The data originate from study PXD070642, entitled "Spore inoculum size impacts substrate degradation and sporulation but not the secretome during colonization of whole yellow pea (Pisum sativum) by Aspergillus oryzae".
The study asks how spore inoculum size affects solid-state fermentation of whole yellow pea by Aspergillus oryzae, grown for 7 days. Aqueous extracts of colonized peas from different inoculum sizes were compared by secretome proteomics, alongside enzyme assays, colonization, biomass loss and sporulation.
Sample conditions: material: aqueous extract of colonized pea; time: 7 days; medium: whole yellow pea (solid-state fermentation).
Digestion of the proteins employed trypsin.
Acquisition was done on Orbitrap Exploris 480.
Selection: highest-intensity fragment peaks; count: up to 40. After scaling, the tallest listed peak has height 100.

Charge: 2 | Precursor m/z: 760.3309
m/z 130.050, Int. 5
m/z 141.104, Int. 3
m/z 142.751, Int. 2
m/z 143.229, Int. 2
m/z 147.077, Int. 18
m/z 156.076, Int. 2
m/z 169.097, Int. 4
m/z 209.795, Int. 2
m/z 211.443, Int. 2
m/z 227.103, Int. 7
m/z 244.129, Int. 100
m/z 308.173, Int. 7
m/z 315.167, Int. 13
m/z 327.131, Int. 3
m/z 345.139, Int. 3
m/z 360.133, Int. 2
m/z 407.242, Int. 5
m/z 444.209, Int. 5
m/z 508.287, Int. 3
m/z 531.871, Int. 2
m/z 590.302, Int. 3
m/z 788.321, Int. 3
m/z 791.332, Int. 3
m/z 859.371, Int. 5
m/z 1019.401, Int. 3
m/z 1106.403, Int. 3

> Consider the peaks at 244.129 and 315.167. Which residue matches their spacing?
A residue mass of 71.037, that of alanine (A), matches the observed gap of 71.038.

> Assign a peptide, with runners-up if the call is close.
#1 ALGEEC(cam)QAC(cam)SVAPQ (prob. 99%)

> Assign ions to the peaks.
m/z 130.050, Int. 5 y1-NH3
m/z 141.104, Int. 3 internal AP-CO
m/z 142.751, Int. 2 none
m/z 143.229, Int. 2 none
m/z 147.077, Int. 18 y1
m/z 156.076, Int. 2 none
m/z 169.097, Int. 4 internal AP
m/z 209.795, Int. 2 none
m/z 211.443, Int. 2 none
m/z 227.103, Int. 7 y2-NH3
m/z 244.129, Int. 100 y2
m/z 308.173, Int. 7 none
m/z 315.167, Int. 13 y3
m/z 327.131, Int. 3 none
m/z 345.139, Int. 3 none
m/z 360.133, Int. 2 internal C(cam)QA
m/z 407.242, Int. 5 none
m/z 444.209, Int. 5 none
m/z 508.287, Int. 3 none
m/z 531.871, Int. 2 none
m/z 590.302, Int. 3 none
m/z 788.321, Int. 3 b7
m/z 791.332, Int. 3 none
m/z 859.371, Int. 5 b8
m/z 1019.401, Int. 3 b9
m/z 1106.403, Int. 3 b10

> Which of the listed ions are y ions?
y1, y2 and y3.